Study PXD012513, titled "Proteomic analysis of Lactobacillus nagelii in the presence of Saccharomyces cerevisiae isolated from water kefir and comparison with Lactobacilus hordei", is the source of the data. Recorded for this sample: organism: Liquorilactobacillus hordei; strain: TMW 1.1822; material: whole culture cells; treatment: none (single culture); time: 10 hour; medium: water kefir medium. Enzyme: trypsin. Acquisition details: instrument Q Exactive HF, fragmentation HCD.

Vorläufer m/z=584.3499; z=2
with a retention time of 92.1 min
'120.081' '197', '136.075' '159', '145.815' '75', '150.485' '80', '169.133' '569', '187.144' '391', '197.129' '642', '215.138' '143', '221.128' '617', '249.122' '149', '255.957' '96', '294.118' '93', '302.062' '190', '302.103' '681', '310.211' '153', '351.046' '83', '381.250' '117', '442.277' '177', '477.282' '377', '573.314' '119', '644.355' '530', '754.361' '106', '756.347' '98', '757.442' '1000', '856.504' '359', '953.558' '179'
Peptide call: TLPVLAMPAVR
Confidence in the match: 0.99
Competing matches: none found
Explained intensity: 57%
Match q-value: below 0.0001
Species: Liquorilactobacillus hordei
Residues the ladder does not order: T1-L2, P8-R11
Fragment ions:
- 442.277: y4
- 573.314: y5
- 644.355: y6
- 757.442: y7
- 856.504: y8
- 953.558: y9
- 477.282: y9 2+
- 215.138: b2
- 197.129: b2-H2O
- 187.144: a2
- 310.211: LPV internal
- 381.250: PVLA internal